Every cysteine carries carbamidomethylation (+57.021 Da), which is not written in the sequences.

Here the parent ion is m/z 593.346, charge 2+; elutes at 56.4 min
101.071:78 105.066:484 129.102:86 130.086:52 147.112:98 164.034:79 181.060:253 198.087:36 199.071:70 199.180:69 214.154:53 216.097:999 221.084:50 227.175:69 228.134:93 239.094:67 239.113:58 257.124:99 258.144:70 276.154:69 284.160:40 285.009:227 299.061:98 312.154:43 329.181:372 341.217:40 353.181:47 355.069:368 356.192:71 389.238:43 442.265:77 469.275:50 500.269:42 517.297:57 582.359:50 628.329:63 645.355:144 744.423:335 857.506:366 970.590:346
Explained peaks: 147.112 is y1 | 276.154 is y2 | 389.238 is y3 | 517.297 is y4 | 645.355 is y5 | 744.423 is y6 | 857.506 is y7 | 970.590 is y8 | 216.097 is b2 | 329.181 is b3 | 442.265 is b4 | 129.102 is y1-H2O | 130.086 is y1-NH3 | 258.144 is y2-H2O | 500.269 is y4-NH3 | 628.329 is y5-NH3 | 198.087 is b2-H2O | 199.071 is b2-NH3 | 312.154 is b3-NH3 | 199.180 is internal-LL-CO | 227.175 is internal-LL | 228.134 is internal-VQ | 257.124 is internal-QQ | 341.217 is internal-LVQ | 356.192 is internal-VQQ | 469.275 is internal-LVQQ | 101.071 is imm. Q
Peptide matches:
1. SQLLVQQIEK [very strong, 99%]
Modifications: none | Explained intensity: 68% | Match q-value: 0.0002 | Precursor neutral mass: 1184.677 Da | Residues whose order the peaks leave open: S1-Q2

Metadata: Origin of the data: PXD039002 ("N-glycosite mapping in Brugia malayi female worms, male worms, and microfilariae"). In terms of species, the sample is from Brugia malayi. Worm lysis in SDS/DTT, FASP trypsin digestion, optional Fbs1-GYR N-glycopeptide enrichment, PNGase F deglycosylation in 18O water; nanoLC C18 (Aurora 25 cm) 180 min gradient, Q Exactive, top-10 stepped-energy HCD, technical triplicates. Sample conditions: material: whole worms; time: adult female; treatment: PNGase F deglycosylation in 18O water; extract: total tryptic peptides (no enrichment). Proteolytic enzyme: trypsin. The instrument in this experiment was Q Exactive; ions were fragmented by HCD.